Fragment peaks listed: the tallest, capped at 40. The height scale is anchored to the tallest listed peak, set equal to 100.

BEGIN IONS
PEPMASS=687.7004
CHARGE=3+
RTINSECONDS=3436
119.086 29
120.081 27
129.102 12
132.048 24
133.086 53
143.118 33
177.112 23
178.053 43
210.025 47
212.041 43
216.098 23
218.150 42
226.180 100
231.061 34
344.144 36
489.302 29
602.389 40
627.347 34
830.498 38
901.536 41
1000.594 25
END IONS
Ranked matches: {"DDLFNTNAGIVADLITAVAK": "90%"}
Modifications: none
Elemental formula: C91H149N23O31
Monoisotopic mass: 2060.0790 Da
Mass error: +0.2 ppm
Matched intensity: 45%
Peak assignments:
* 218.150 = y2
* 489.302 = y5
* 602.389 = y6
* 830.498 = y8
* 901.536 = y9
* 1000.594 = y10
* 231.061 = b2
* 344.144 = b3
* 129.102 = y1-H2O
* 216.098 = int NT
* 120.081 = Imm-F

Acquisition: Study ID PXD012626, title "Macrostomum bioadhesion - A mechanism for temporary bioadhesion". The sample analysed here came from Macrostomum lignano. Sample conditions: strain: DV1; material: adhesive footprints. Peptides were generated by digestion with trypsin. These are HCD spectra acquired on Q Exactive.